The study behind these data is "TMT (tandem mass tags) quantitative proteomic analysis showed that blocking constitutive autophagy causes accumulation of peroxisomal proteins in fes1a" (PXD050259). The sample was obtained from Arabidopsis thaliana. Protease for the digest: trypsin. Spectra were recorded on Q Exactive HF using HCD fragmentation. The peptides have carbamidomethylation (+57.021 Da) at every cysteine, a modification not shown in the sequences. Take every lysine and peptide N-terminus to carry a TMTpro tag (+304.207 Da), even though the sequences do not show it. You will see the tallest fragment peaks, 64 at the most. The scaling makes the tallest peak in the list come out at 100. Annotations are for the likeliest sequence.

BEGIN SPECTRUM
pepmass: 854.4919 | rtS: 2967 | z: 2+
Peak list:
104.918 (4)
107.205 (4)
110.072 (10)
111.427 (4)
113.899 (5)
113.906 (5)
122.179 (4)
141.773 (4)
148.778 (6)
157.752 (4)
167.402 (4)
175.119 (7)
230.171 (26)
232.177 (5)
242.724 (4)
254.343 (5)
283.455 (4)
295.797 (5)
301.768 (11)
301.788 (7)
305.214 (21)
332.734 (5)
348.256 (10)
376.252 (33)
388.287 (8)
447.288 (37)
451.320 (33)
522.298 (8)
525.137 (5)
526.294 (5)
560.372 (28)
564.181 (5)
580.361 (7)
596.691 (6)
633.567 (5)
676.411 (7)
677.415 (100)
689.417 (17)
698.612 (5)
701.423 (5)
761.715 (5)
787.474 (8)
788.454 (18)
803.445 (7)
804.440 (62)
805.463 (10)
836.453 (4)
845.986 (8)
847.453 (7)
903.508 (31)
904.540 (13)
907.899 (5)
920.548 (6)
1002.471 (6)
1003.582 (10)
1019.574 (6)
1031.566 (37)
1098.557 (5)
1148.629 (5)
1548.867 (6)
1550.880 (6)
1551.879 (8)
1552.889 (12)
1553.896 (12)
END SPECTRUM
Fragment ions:
* 677.415 = y(3)
* 804.440 = b(5)
* 1031.566 = b(7)
* 447.288 = b(2)
* 376.252 = b(1)
* 451.320 = y(1)
* 903.508 = b(6)
* 560.372 = b(3)
* 305.214 = whole tag
* 788.454 = y(4)-NH3
* 689.417 = b(4)
* 904.540 = y(5)
* 348.256 = a(1)
* 580.361 = y(2)
* 1019.574 = y(6)
First choice: AAIEDVQPEK
Match confidence: very strong, 99%
Other possibilities: n/a
Elemental formula: C63[13C]14H128N14[15N]4O24 | Precursor mass error: -0.4 ppm | Intensity explained: 59% | Precursor neutral mass: 1706.969 Da